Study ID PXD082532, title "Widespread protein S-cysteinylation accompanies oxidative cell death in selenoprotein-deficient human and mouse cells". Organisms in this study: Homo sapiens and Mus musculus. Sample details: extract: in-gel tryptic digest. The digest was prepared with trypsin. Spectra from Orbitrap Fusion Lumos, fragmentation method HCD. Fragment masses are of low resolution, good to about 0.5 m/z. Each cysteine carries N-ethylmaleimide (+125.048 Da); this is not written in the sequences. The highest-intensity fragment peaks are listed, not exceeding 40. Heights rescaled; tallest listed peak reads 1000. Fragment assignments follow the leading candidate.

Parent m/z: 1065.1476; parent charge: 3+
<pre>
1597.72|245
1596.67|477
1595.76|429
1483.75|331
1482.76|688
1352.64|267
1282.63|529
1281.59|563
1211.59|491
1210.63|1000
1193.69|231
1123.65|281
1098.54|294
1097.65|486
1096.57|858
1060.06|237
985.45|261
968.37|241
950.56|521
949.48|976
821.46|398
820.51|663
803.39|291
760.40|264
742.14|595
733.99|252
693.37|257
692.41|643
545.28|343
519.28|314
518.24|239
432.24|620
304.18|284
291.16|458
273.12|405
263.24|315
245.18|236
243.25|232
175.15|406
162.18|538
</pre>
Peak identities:
162.18,a1+
175.15,y1+
263.24,a2+
273.12,b2-H2O+ or y4++
291.16,b2+
304.18,y2+
432.24,y3+
519.28,b4+
545.28,y4+
692.41,y5+
693.37,y5+ isotope
742.14,b12++
803.39,y6-NH3+
820.51,y6+
821.46,y6+ isotope
949.48,y7+
950.56,y7+ isotope
968.37,b7-NH3+ or y24+++
985.45,b7+
1096.57,y8+
1097.65,y8+ isotope
1193.69,y9-NH3+
1210.63,y9+
1211.59,y9+ isotope
1281.59,y10+
1282.63,y10+ isotope
1352.64,y11+
1482.76,b12+
1483.75,b12+ isotope
1595.76,b13+
1596.67,b13+ isotope
Peptide: [Acetyl]-FTLDCTHPVEDGIMDAANFEQFLQER
Match confidence: uncertain, 55%
Not ruled out: something unlisted [uncertain, 45%]
Neutral mass: 3192.421 Da